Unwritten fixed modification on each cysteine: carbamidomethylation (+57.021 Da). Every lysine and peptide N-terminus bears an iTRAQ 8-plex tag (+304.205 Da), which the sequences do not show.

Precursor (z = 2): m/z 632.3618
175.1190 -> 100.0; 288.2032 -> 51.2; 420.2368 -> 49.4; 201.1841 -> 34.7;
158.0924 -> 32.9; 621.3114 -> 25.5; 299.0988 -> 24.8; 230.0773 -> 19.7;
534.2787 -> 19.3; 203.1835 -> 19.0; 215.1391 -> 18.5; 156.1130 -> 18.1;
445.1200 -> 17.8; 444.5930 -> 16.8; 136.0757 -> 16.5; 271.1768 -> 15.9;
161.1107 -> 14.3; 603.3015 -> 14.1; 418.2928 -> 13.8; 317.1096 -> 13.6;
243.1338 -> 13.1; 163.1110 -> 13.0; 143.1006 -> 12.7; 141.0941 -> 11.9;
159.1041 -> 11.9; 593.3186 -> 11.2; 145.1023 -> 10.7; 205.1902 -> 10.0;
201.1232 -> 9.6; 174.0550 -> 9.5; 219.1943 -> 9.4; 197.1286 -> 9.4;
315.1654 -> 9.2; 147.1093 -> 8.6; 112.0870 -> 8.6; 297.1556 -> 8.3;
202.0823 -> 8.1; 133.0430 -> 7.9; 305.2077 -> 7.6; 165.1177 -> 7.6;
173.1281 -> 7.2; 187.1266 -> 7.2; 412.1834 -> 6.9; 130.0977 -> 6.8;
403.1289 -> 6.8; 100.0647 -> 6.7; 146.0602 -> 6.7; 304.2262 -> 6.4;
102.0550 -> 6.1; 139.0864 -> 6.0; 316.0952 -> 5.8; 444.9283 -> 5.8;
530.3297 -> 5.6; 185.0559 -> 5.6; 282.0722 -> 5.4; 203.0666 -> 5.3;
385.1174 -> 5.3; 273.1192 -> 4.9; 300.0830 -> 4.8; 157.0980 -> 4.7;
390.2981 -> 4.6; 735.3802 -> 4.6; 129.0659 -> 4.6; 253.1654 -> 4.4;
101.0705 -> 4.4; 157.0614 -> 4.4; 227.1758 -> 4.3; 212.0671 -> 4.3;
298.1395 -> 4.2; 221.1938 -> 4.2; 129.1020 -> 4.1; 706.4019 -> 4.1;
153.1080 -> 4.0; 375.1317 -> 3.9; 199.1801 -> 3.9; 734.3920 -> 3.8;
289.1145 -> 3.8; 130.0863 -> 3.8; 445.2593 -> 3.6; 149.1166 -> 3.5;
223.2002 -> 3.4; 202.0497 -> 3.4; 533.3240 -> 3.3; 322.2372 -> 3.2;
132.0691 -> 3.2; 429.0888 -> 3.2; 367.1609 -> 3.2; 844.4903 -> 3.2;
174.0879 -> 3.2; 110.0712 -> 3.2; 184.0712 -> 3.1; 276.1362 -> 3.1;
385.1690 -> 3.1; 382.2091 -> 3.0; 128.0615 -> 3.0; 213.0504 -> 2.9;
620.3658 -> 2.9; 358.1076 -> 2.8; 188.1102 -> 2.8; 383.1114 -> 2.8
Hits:
1. DNSILEIR | 0.99
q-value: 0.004 | Observed mass: 1262.709 Da | Residues the ladder does not order: L5-E6
What each peak is:
* 175.12 = y1
* 288.20 = y2
* 420.24 = b1
* 158.09 = y1-NH3
* 621.31 = b3
* 534.28 = b2
* 271.18 = y2-NH3
* 603.30 = b3-H2O
* 593.32 = a3
* 315.17 = internal NSI
* 112.09 = R-NH3 immonium
* 297.16 = internal NSI-H2O
* 305.21 = whole tag
* 102.06 = E immonium
* 530.33 = y4
* 706.40 = a4
* 734.39 = b4
* 844.49 = y7

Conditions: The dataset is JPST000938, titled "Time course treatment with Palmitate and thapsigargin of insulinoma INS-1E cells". Sample species: Rattus rattus. Conditions of this sample: material: INS-1E insulinoma cells; strain: INS-1E. The digesting enzyme was trypsin. Instrument: LTQ Orbitrap Velos (fragmentation by HCD).